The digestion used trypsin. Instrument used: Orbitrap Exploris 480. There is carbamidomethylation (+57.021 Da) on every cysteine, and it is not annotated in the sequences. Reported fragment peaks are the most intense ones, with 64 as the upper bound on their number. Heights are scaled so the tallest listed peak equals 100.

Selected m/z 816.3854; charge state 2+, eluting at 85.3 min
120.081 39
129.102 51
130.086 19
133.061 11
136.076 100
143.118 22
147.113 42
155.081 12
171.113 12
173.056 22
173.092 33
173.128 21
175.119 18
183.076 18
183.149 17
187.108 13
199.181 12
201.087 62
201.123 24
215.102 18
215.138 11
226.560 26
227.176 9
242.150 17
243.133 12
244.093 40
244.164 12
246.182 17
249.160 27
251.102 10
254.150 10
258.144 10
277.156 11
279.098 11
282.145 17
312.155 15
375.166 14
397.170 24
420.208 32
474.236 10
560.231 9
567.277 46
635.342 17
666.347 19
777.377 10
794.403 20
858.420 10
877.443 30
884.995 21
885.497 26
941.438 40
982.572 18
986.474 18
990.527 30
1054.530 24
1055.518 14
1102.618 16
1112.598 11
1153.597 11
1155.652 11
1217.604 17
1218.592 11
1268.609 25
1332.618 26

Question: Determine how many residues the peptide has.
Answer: 14 residues.

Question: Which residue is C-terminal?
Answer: K, that is, lysine.

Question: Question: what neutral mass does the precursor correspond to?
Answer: Subtract 1.00728 from the m/z and multiply the result by 2: 1630.756 Da.

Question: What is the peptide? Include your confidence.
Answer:
1) EAVDYLM[Oxidation]QVFGSEK | 0.99

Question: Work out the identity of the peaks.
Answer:
ion	m/z
y1	147.11
y4	420.21
y5	567.28
y6	666.35
y7	794.40
y8	941.44
y9	1054.53
y11	1332.62
b2	201.09
y1-H2O	129.10
y1-NH3	130.09
y2-H2O	258.14
y7-NH3	777.38
y8-CH4SO	877.44
y9-CH4SO	990.53
y11-CH4SO	1268.61
b2-H2O	183.08
b3-H2O	282.15
b4-H2O	397.17
b5-H2O	560.23
a2	173.09
AV-CO internal	143.12
AV internal	171.11
VD-CO internal	187.11
VD internal	215.10
YL-CO internal	249.16
DY-CO internal	251.10
YL internal	277.16
DY internal	279.10
immonium F	120.08
immonium Y	136.08

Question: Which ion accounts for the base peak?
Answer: The peak at m/z 136.076 is assigned to immonium Y, which represents the immonium ion of tyrosine.

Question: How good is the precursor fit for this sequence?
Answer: By calculation the m/z is 816.3847, which means an error of +0.8 ppm.